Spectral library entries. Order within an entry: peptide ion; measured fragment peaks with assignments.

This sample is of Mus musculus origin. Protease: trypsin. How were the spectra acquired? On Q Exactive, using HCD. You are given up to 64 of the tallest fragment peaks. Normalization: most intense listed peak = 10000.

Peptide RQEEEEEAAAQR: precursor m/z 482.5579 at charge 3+
• [101.072,1972] Q immonium
• [102.056,7628] E immonium
• [110.072,10000]
• [115.087,1127]
• [120.081,623]
• [129.066,472]
• [129.103,4093]
• [130.051,1248]
• [130.087,2679]
• [131.082,554]
• [133.044,1189]
• [136.076,4910]
• [147.113,3345]
• [158.093,670] y1-NH3
• [169.099,467]
• [171.149,2561]
• [175.120,3379] y1
• [186.124,712]
• [195.076,532]
• [237.124,5878]
• [241.082,3031]
• [253.094,1513]
• [259.094,1439]
• [262.141,1887]
• [273.136,1516]
• [285.168,1662] b2
• [286.151,497] y2-NH3
• [301.130,2674]
• [303.179,1509] y2
• [374.215,5266] y3
• [383.648,3250]
• [394.180,576]
• [399.196,955]
• [414.210,2028] b3
• [420.179,639]
• [445.254,6363] y4
• [460.200,554]
• [474.250,687]
• [479.225,1151]
• [493.222,731]
• [512.283,672]
• [515.258,517] a4
• [516.292,6020] y5
• [517.715,528]
• [543.253,3640] b4
• [554.206,1089]
• [583.323,591]
• [590.769,1468]
• [598.328,595]
• [644.296,556]
• [645.334,2826] y6
• [655.349,1989]
• [669.236,1580]
• [672.294,5332] b5
• [743.354,1050]
• [751.298,667]
• [766.288,3426]
• [773.340,1258] a6
• [774.370,537] y7
• [790.422,1589]
• [801.339,4099] b6
• [818.408,666]
• [836.430,524]
• [930.381,2139] b7
Confidence: 0.90